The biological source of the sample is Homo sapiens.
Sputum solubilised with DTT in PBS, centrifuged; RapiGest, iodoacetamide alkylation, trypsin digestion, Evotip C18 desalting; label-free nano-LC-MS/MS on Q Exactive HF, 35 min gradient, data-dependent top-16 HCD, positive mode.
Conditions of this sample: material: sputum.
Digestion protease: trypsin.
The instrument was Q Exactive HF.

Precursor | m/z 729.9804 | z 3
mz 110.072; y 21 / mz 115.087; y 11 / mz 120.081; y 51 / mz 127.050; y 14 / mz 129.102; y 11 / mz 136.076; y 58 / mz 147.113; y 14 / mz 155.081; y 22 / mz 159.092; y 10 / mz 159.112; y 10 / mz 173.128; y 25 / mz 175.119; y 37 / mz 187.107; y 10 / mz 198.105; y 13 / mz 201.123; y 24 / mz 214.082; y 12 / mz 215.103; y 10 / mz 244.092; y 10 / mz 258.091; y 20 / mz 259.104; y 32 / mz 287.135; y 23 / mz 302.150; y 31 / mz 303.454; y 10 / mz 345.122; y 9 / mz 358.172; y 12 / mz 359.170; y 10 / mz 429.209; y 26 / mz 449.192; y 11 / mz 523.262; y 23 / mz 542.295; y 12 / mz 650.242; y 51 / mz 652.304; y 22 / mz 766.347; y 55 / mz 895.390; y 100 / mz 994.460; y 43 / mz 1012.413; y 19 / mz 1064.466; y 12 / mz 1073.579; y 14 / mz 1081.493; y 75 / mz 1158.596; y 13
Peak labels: 175.119 [y1 +R]; 523.262 [y4 +NYA]; 652.304 [y5 +E]; 766.347 [y6 +N]; 895.390 [y7 +E]; 994.460 [y8 +V]; 1081.493 [y9 +S]; 259.104 [b2 +[Carbamidomethyl]-NS]; 650.242 [b5 +FED]; 1064.466 [y9-NH3]; 159.112 [int. SV-CO]; 173.128 [int. SL-CO]; 187.107 [int. SV]; 201.123 [int. SL]; 244.092 [int. EN]; 258.091 [int. PC[Carbamidomethyl]]; 345.122 [int. PC[Carbamidomethyl]S]; 120.081 [F immonium]; 136.076 [Y immonium]
Proposed sequence: [Carbamidomethyl]-NSFEDPC[Carbamidomethyl]SLSVENENYAR, more likely than not, 65%